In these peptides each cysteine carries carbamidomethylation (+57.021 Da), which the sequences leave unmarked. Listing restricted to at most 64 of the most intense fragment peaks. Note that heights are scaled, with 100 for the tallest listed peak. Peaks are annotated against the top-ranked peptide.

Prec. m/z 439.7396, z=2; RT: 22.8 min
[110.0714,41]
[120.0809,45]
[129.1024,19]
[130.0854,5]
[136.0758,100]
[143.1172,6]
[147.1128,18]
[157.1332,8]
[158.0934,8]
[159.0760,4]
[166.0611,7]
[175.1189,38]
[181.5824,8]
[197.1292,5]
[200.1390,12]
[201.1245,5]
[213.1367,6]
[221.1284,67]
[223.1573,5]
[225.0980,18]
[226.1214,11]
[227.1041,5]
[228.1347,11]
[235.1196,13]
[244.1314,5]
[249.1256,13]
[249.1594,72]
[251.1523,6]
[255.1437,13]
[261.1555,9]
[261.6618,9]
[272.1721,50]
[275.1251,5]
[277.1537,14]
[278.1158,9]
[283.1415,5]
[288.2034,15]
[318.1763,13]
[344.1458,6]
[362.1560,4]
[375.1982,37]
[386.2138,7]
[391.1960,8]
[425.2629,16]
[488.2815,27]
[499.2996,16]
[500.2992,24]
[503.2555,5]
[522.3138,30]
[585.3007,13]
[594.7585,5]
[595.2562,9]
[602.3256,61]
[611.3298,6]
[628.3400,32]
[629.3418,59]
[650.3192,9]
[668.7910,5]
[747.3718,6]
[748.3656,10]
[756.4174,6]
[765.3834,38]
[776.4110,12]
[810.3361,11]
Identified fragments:
mz,ion
147.1128,y1+
261.1555,y2+
318.1763,y3+
375.1982,y4+
488.2815,y5+
602.3256,y6+
765.3834,y7+
277.1537,b2+
391.1960,b3+
129.1024,y1-H2O+
130.0854,y1-NH3+
244.1314,y2-NH3+
585.3007,y6-NH3+
748.3656,y7-NH3+
249.1594,a2+
228.1347,internal LGG
136.0758,imm. Y
Peptide call: LYNLGGNK (0.99)
PTMs: none
Bond coverage: 7 of 7
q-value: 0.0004
Termini: one end was not made by the enzyme
Residues whose order the peaks leave open: none

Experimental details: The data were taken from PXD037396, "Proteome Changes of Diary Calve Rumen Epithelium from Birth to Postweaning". Derived from Bos taurus. Experimental condition: strain: Holstein; material: rumen epithelium. The digesting enzyme was trypsin. Tandem mass spectra were obtained on Q Exactive HF by means of HCD fragmentation.